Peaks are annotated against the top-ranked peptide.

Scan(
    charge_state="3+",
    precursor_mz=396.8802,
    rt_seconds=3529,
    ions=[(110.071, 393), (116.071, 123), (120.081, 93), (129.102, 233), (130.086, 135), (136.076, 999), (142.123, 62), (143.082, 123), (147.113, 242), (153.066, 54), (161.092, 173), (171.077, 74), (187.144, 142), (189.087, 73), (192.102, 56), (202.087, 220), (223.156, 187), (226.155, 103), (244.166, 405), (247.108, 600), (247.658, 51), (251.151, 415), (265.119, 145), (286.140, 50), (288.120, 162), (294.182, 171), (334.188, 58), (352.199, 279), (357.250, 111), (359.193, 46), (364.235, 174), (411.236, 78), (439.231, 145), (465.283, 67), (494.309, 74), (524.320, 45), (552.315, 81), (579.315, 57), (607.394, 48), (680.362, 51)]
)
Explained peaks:
147.113 y1 +K
244.166 y2 +P
357.250 y3 +L
494.309 y4 +H
247.658 y4 2+
607.394 y5 +L
129.102 y1-H2O
130.086 y1-NH3
226.155 y2-H2O
265.119 a2
334.188 TLH-H2O internal
352.199 TLH internal
364.235 LHL internal
439.231 STLH internal
465.283 TLHL internal
110.071 immonium H
136.076 immonium Y
Top candidate: EYTSTLHLPK, probability 0.99
Modified residues: none
Elemental formula: C54H85N13O17
Monoisotopic mass: 1187.6186 Da
Precursor error: +0.1 ppm
Matched intensity: 54%
Cleavages seen: 5 of 9
Protein match: Isoleucine--tRNA ligase (ileS, Q8RH47)
Location: 5-14
Residues the ladder does not order: E1-T5

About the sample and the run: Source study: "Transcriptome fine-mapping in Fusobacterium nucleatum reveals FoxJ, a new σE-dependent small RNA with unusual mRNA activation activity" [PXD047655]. Organism: Fusobacterium nucleatum subsp. nucleatum ATCC 23726. Sample details: strain: ATCC 23726; material: cells; genome: NZ_CP028109.1. Enzyme used for proteolysis: trypsin. Instrument: Orbitrap Fusion; fragmentation: HCD.